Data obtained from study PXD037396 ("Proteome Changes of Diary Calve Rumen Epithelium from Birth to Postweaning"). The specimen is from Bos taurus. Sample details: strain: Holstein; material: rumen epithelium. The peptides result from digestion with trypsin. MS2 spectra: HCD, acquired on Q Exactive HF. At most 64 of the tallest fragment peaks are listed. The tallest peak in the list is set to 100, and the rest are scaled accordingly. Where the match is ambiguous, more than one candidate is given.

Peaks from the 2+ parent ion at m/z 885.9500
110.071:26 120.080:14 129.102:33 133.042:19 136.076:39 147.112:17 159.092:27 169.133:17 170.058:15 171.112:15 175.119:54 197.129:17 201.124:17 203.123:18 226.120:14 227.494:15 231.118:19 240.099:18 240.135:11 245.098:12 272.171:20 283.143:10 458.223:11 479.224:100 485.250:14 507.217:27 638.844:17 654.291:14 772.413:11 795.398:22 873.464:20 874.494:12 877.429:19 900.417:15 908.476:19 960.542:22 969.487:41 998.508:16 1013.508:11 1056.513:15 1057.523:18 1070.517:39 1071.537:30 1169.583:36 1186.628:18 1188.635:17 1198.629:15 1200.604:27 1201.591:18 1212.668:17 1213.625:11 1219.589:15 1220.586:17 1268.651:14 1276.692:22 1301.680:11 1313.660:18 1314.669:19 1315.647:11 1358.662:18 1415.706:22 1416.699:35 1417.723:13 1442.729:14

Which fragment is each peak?
- 175.119: y1 +R
- 795.398: y6
- 908.476: y7 +I
- 1071.537: y8 +Y
- 1200.604: y9 +E
- 1313.660: y10 +L
- 1442.729: y11 +E
- 201.124: b2 +LS
- 458.223: b4 +QE
- 877.429: parent-NH3++
- 120.080: imm. F
- 136.076: imm. Y
- 1314.669: y10 isotope

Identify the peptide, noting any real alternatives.
LSQELEYITEDFKR (99%)

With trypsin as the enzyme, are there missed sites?
After K13; 1 in total.